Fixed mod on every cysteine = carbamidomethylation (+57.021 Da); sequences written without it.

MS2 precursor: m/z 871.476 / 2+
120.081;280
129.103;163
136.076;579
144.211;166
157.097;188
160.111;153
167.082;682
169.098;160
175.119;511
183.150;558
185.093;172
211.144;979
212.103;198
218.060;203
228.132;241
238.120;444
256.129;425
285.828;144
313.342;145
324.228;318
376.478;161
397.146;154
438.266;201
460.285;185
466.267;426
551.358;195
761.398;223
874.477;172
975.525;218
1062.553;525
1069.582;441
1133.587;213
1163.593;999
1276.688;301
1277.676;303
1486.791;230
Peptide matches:
- PSAPLITSTLQQAASTR: 99%
Share of listed intensity explained: 65%
Bonds covered: 9 of 16
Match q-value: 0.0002
From protein: DNA topoisomerase 1 (topA, B4EW25)
Observed mass: 1740.937 Da
Order not fixed by the main ion series: P1-S2, P4-L5, Q11-T16
Marked peaks:
157.097 a2
167.082 b2-H2O
169.098 internal AP
175.119 y1
183.150 internal PL-CO
185.093 b2
211.144 internal PL
228.132 a3
238.120 b3-H2O
256.129 b3
324.228 internal PLI
466.267 b5
761.398 y7
874.477 y8
975.525 y9
1062.553 y10
1163.593 y11
1276.688 y12

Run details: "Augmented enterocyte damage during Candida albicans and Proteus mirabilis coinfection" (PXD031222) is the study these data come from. The study's record names Candida albicans and Proteus mirabilis HI4320. Experimental condition: strain: HI4320; medium: KBM cell culture medium; treatment: none (unconditioned medium); time: 5 h. Protease: trypsin. Which instrument? Q Exactive HF.